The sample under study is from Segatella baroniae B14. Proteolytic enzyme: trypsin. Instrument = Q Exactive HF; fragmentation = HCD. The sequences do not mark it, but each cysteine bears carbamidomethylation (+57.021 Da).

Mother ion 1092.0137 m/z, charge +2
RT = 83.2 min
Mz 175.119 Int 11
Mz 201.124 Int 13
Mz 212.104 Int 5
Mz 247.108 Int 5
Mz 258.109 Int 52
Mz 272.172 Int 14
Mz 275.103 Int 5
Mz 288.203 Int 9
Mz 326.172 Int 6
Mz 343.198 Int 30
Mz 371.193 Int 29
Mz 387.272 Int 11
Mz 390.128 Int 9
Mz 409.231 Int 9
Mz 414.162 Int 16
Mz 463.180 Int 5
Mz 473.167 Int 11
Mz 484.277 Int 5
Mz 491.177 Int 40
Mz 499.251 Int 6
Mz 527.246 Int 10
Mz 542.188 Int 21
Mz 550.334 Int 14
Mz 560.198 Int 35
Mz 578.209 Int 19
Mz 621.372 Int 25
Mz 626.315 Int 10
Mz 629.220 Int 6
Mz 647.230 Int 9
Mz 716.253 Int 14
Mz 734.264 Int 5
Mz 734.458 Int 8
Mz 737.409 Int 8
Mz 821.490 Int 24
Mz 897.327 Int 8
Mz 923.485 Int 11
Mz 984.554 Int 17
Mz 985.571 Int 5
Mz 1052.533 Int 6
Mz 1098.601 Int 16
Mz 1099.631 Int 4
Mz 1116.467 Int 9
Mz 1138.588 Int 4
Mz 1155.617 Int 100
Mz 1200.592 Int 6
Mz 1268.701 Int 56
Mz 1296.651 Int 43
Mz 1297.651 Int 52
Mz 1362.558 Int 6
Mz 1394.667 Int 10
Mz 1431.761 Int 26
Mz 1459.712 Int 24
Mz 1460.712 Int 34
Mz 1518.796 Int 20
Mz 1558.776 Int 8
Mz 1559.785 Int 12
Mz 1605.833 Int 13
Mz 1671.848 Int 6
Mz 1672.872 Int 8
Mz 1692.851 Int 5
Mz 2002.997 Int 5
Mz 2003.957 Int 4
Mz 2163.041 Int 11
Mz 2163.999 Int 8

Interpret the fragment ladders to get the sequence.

The precursor has m/z 1092.0137 and charge 2+, which gives a neutral mass of 2182.013 Da.

y ions read from the C-terminal end; the starting point is water plus a proton (19.018):
y1 175.119: +156.101 = R
y2 288.203: +113.084 = L/I
y3 387.272: +99.069 = V
y4 550.334: +163.062 = Y
y5 621.372: +71.038 = A
y6 734.458: +113.086 = L/I
y7 821.490: +87.032 = S
y8 984.554: +163.064 = Y
y9 1098.601: +114.047 = N
y10 1155.617: +57.016 = G
y11 1268.701: +113.084 = L/I
y12 1431.761: +163.060 = Y
y13 1518.796: +87.035 = S
y14 1605.833: +87.037 = S
y15 1692.851: +87.018 = S
Last y ion to whole peptide (MH+): 490.17 = unidentified residues

b-ion series, N-terminus onward, starting at 1.007 (a proton):
b? 275.103: +274.096 = unidentified residues
b? 390.128: +115.025 = D
b? 491.177: +101.049 = T
b? 578.209: +87.032 = S
b? 1362.558: +784.349 = unidentified residues

These steps get as far as [gap 274.096]DTSSSYLGNYSLAYVLR, leaving the gaps open. L = Leu or Ile.

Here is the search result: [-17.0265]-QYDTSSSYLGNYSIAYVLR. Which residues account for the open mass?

Gap 274.096 -> [-17.0265]-QY (274.095)
Calculated mass 2182.022 Da; observed 2182.013 Da.

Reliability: almost certain, 99%
Peak annotations:
- y1 +R, 175.119
- y2 +L, 288.203
- y3 +V, 387.272
- y4 +Y, 550.334
- y5 +A, 621.372
- y6 +I, 734.458
- y7 +S, 821.490
- y8 +Y, 984.554
- y9 +N, 1098.601
- y10 +G, 1155.617
- y11 +L, 1268.701
- y12 +Y, 1431.761
- y13 +S, 1518.796
- y14 +S, 1605.833
- y15 +S, 1692.851
- b2 +[-17.0265]-QY, 275.103
- b3 +D, 390.128
- b4 +T, 491.177
- b5 +S, 578.209
- b12, 1362.558
- y10-NH3, 1138.588
- b4-H2O, 473.167
- b5-H2O, 560.198
- b6-H2O, 647.230
- b7-H2O, 734.264
- b8-H2O, 897.327
- a2, 247.108
- a4, 463.180
- int. SI, 201.124
Likely co-fragmented peptide: AADIIPNSDIVCTNDLVYPFEWSQIHPR, charge 3, m/z 1090.86; its peaks: b3 258.109, y2 272.172, b4 371.193, y3 409.231, b5 484.277, y6 737.409, y7 923.485, y8 1052.533, y10 1296.651, y11 1459.712, y12 1558.776